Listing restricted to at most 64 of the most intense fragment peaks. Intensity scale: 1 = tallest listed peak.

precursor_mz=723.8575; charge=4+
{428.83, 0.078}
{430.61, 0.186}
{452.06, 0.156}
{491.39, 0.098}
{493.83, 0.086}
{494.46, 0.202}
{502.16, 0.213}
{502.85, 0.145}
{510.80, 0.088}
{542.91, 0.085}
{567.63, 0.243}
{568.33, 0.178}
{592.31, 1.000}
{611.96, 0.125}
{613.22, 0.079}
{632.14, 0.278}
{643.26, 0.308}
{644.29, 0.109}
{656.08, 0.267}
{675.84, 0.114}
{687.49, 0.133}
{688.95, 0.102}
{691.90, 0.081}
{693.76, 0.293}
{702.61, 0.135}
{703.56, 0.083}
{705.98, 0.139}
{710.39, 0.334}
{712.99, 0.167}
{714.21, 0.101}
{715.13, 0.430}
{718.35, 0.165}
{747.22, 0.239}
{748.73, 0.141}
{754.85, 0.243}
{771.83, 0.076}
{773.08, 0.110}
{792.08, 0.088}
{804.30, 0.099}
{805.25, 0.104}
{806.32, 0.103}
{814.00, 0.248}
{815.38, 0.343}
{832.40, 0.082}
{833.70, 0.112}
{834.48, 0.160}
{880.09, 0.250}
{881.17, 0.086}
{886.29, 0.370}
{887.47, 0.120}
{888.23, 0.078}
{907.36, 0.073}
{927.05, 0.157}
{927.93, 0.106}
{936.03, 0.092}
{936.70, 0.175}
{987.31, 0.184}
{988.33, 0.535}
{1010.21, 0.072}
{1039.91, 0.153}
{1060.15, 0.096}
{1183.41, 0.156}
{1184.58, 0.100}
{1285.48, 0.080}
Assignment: [+229.1629]-GQVSTATFLESC[+57.0215]GVADLITTC[+57.0215]YGGR, 0.99
PTMs: a TMT 6/10/11-plex tag on the N-terminus, carbamidomethylation on C12 and carbamidomethylation on C21
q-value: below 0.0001
Protein: Glycerol-3-phosphate dehydrogenase 1-like protein (Gpd1l, Q3ULJ0)
Residues: 247-271
Organism: Mus musculus
Observed mass: 2891.401 Da
Identified fragments:
{428.83, 0.078} = unknown
{430.61, 0.186} = unknown
{452.06, 0.156} = y4
{491.39, 0.098} = unknown
{493.83, 0.086} = unknown
{494.46, 0.202} = unknown
{502.16, 0.213} = unknown
{502.85, 0.145} = unknown
{510.80, 0.088} = unknown
{542.91, 0.085} = unknown
{567.63, 0.243} = unknown
{568.33, 0.178} = unknown
{592.31, 1.000} = unknown
{611.96, 0.125} = y5
{613.22, 0.079} = unknown
{632.14, 0.278} = unknown
{643.26, 0.308} = unknown
{644.29, 0.109} = unknown
{656.08, 0.267} = unknown
{675.84, 0.114} = unknown
{687.49, 0.133} = unknown
{688.95, 0.102} = unknown
{691.90, 0.081} = y13²⁺
{693.76, 0.293} = unknown
{702.61, 0.135} = unknown
{703.56, 0.083} = unknown
{705.98, 0.139} = unknown
{710.39, 0.334} = unknown
{712.99, 0.167} = y6
{714.21, 0.101} = unknown
{715.13, 0.430} = unknown
{718.35, 0.165} = unknown
{747.22, 0.239} = unknown
{748.73, 0.141} = unknown
{754.85, 0.243} = unknown
{771.83, 0.076} = y14²⁺
{773.08, 0.110} = b6
{792.08, 0.088} = unknown
{804.30, 0.099} = unknown
{805.25, 0.104} = unknown
{806.32, 0.103} = unknown
{814.00, 0.248} = y7
{815.38, 0.343} = y15²⁺
{832.40, 0.082} = unknown
{833.70, 0.112} = b14²⁺
{834.48, 0.160} = unknown
{880.09, 0.250} = y16²⁺
{881.17, 0.086} = unknown
{886.29, 0.370} = unknown
{887.47, 0.120} = unknown
{888.23, 0.078} = unknown
{907.36, 0.073} = unknown
{927.05, 0.157} = y8 or b16²⁺
{927.93, 0.106} = unknown
{936.03, 0.092} = unknown
{936.70, 0.175} = y17²⁺
{987.31, 0.184} = unknown
{988.33, 0.535} = unknown
{1010.21, 0.072} = y18²⁺
{1039.91, 0.153} = b18²⁺
{1060.15, 0.096} = y19²⁺
{1183.41, 0.156} = unknown
{1184.58, 0.100} = unknown
{1285.48, 0.080} = unknown

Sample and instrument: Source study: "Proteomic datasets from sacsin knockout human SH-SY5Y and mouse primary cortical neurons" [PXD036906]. The sample material stems from Mus musculus. The digest was prepared with trypsin. Method used for fragmentation: CID. Expect fragment mass errors of up to 0.5 m/z.